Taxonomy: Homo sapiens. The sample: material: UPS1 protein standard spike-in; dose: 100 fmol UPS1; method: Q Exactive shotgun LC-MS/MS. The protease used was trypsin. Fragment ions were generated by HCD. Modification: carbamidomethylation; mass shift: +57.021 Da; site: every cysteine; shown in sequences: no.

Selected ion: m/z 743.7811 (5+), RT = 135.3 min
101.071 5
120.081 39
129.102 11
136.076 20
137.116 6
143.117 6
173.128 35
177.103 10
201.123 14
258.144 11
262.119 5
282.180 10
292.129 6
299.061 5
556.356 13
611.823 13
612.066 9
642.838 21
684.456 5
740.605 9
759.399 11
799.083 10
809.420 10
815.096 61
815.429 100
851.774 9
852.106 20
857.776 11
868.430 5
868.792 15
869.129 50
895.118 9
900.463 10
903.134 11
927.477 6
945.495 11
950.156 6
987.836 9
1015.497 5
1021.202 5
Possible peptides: {"SLGYAYVNFQQPADAERALDTMNFDVIKGKPVR isolated at M+1": 0.90}
Source protein: Polyadenylate-binding protein 1 (PABPC1, P11940)
Observed mass: 3713.869 Da (M+1 peak)
Marked peaks:
101.071 5 immonium Q
120.081 39 immonium F
129.102 11 ?
136.076 20 immonium Y
137.116 6 ?
143.117 6 ?
173.128 35 a2
177.103 10 ?
201.123 14 b2
258.144 11 b3
262.119 5 ?
282.180 10 ?
292.129 6 internal GYA
299.061 5 ?
556.356 13 y5
611.823 13 ?
612.066 9 ?
642.838 21 ?
684.456 5 y6
740.605 9 ?
759.399 11 ?
799.083 10 ?
809.420 10 ?
815.096 61 y22^3+
815.429 100 y22^3+ isotope
851.774 9 ?
852.106 20 ?
857.776 11 y23^3+
868.430 5 b8
868.792 15 ?
869.129 50 ?
895.118 9 ?
900.463 10 y24^3+
903.134 11 ?
927.477 6 ?
945.495 11 ?
950.156 6 ?
987.836 9 ?
1015.497 5 b9
1021.202 5 ?